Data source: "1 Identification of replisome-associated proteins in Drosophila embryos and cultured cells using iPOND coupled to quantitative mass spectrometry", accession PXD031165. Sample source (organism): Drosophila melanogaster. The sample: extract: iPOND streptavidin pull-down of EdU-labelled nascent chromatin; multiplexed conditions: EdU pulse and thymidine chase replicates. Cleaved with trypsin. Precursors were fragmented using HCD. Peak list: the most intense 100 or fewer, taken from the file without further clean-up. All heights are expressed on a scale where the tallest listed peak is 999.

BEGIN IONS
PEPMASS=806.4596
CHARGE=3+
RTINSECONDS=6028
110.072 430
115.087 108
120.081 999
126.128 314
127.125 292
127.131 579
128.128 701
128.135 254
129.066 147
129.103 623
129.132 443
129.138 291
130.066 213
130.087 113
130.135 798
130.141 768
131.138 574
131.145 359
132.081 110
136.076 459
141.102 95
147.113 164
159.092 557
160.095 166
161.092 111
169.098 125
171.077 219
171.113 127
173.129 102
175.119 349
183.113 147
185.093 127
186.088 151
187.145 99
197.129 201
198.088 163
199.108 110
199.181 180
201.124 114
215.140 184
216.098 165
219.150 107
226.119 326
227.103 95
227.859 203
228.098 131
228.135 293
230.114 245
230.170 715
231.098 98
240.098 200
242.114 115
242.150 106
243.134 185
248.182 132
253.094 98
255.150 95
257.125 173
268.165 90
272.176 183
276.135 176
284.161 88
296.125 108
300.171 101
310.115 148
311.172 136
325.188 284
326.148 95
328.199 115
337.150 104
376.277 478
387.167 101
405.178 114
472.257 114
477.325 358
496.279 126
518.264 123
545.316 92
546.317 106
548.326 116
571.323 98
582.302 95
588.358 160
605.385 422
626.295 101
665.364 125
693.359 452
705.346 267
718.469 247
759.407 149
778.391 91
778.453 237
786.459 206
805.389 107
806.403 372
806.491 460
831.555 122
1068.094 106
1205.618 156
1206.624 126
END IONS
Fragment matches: 376.277 -> y1+ +K(tmt) | 477.325 -> y2+ +T | 605.385 -> y3+ +Q | 718.469 -> y4+ +L | 831.555 -> y5+ +L | 243.134 -> b2+ +IE | 518.264 -> b4+ +FQ | 759.407 -> b6+ +LQ | 588.358 -> y3-NH3+ | 215.140 -> a2+ | 325.188 -> int(PQV) | 387.167 -> int(EFQ-H2O) | 405.178 -> int(EFQ) | 472.257 -> int(PQVF) | 571.323 -> int(PQVFV) | 120.081 -> imm(F) | 230.170 -> tag ion | 126.128 -> reporter | 127.125 -> reporter | 127.131 -> reporter | 128.128 -> reporter | 128.135 -> reporter | 129.132 -> reporter | 129.138 -> reporter | 130.135 -> reporter | 130.141 -> reporter | 131.138 -> reporter | 131.145 -> reporter
Candidate: IEFQLQPQVFVEQLLQTK(tmt)
Confidence: secure, 99%
Runners-up: none in contention
Mods: a TMT 6/10/11-plex tag on K18; Chemical formula: C110[13C]4H182N25[15N]O31; Calculated monoisotopic mass: 2416.3569 Da; Precursor mass error: +0.0 ppm; Cleavages seen: 8 of 17; Protein match: Probable arginine--tRNA ligase, mitochondrial (ArgRS-m, Q8SXK2); Protein's organism: Drosophila melanogaster; Precursor neutral mass: 2416.357 Da; Order not shown by the fragments: I1-E2, F3-Q4, L5-Q6, P7-Q13